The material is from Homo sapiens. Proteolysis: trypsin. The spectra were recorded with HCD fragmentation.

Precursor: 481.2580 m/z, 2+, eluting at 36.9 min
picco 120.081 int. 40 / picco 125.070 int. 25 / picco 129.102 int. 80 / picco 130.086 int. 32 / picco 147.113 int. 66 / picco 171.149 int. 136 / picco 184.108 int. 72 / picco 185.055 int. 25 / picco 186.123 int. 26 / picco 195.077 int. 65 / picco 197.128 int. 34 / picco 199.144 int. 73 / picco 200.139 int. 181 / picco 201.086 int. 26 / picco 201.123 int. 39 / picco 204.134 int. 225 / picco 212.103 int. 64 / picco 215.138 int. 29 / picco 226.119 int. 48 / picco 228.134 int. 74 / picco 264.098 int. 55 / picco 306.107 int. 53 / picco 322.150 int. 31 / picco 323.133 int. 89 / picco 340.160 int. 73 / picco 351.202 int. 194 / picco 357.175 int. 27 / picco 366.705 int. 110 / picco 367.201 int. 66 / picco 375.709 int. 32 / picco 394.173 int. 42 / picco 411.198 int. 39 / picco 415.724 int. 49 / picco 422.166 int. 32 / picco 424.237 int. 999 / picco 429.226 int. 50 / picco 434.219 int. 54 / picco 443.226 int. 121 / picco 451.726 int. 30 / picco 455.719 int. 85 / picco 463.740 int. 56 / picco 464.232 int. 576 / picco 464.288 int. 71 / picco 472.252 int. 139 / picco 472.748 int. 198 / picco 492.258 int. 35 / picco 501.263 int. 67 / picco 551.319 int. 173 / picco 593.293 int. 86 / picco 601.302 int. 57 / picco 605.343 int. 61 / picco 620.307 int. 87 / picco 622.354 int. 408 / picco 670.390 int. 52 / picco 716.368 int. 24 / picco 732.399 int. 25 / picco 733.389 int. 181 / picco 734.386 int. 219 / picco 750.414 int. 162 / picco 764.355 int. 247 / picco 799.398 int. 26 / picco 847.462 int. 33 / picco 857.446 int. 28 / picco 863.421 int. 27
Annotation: y1 +K (147.113); y2 +G (204.134); y3 +F (351.202); y4 +L (464.288); y5 +S (551.319); y6 +A (622.354); y7 +Q (750.414); y7^2+ (375.709); y8 +P (847.462); y8^2+ (424.237); b2 +NP (212.103); b3 +Q (340.160); b4 +A (411.198); y1-18 (129.102); y1-17 (130.086); y2-18 (186.123); y7-18 (732.399); y7-17 (733.389); y7-18^2+ (366.705); y8-17^2+ (415.724); b2-17 (195.077); b3-18 (322.150); b3-17 (323.133); b4-17 (394.173); a2 (184.108); p-18^2+ (472.252); p-17^2+ (472.748); internal-SL (201.123); internal-PQ (226.119); immonium F (120.081)
Putative IDs:
1. NPQASLFGK	very strong
PTMs: none; Molecular formula: C43H68N12O13; Theoretical neutral mass: 960.5029 Da; Cleavages seen: 8 of 8; Taxon: Homo sapiens; Residues the ladder does not order: none